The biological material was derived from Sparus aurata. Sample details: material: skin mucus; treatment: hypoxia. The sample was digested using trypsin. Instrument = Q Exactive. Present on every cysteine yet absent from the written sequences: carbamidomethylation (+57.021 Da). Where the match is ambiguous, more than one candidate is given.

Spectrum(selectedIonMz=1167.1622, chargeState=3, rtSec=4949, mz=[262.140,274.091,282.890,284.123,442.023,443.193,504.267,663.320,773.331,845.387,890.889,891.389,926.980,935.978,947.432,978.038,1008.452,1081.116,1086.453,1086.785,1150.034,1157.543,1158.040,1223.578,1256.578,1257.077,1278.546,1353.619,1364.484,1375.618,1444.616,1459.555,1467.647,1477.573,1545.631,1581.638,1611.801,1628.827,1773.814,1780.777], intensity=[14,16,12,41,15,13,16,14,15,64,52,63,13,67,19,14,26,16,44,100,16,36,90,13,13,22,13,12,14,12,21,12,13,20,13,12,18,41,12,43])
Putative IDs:
* ELPADSGCGGSETESELPSEDESKYPEDLEDK (fairly high)
PTMs: only the fixed ones
Theoretical neutral mass: 3498.4628 Da
Precursor error: +0.6 ppm
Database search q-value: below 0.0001
Precursor neutral mass: 3498.465 Da
Order not shown by the fragments: E1-L2, P3-G10, S11-S15, P18-E20, D21-E22, S23-K24, P26-D28, L29-E30, D31-K32
Peak annotations: 262.140 (y2+) | 284.123 (internal PAD) | 504.267 (y4+) | 845.387 (y7+) | 890.889 (y15++) | 891.389 (y15++ isotope) | 947.432 (y16++) | 1008.452 (y8+) | 1086.453 (y30+++) | 1086.785 (y30+++ isotope) | 1223.578 (y10+) | 1278.546 (y22++) | 1459.555 (b15-H2O+) | 1467.647 (y12+) | 1477.573 (b15+) | 1780.777 (y15+)